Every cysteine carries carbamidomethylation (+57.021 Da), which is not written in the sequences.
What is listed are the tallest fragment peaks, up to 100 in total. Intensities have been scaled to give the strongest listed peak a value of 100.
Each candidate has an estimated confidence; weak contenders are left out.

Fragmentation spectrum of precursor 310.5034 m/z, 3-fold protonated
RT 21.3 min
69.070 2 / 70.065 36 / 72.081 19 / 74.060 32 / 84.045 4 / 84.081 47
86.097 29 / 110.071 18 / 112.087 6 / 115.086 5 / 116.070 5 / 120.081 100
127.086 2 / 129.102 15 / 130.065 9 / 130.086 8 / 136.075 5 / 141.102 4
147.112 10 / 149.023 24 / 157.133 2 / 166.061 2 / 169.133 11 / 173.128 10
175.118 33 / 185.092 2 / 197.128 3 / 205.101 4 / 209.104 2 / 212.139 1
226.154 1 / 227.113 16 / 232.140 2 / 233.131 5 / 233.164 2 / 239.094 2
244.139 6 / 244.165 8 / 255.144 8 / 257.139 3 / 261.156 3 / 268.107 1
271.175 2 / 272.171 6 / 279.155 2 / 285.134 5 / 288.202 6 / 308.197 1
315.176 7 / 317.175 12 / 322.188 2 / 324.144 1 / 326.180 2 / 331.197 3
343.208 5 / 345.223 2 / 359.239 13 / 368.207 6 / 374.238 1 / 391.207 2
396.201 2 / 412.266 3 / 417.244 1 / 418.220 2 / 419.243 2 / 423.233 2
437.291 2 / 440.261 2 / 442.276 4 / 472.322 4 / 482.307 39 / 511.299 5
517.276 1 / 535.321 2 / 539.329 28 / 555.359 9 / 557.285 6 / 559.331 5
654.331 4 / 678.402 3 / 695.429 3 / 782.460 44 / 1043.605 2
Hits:
1. KFHWSPK (0.99)
Calculated mass: 928.4919 Da | Precursor mass error: -3.8 ppm | Intensity explained: 37% | Backbone bonds with an ion: 5 of 6 | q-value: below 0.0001 | Protein match: Neuroblast differentiation-associated protein AHNAK (A0A913KUR9) | Protein's organism: Schistosoma mansoni | Measured neutral mass: 928.488 Da | Residues the ladder does not order: K1-F2
Assignments:
147.112	y1+
74.060	y1++
244.165	y2+
331.197	y3+
517.276	y4+
654.331	y5+
129.102	y1-H2O+
130.086	y1-NH3+
226.154	y2-H2O+
396.201	b3-NH3+
70.065	imm P
84.081	imm K-NH3
110.071	imm H
120.081	imm F
Further peaks fit a co-eluting peptide: FSRPVAPR, 3+, precursor 310.51. Ions: y1+ 175.118, y2+ 272.171, y3+ 343.208, b3+ 391.207, y4+ 442.276, y5+ 539.329, y6+ 695.429, y7+ 782.460

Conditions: The sample analysed here came from Schistosoma mansoni. The sample: material: male posterior third (back end); time: adult, 45 days after mouse infection; sex: male. Digestion of the proteins employed trypsin.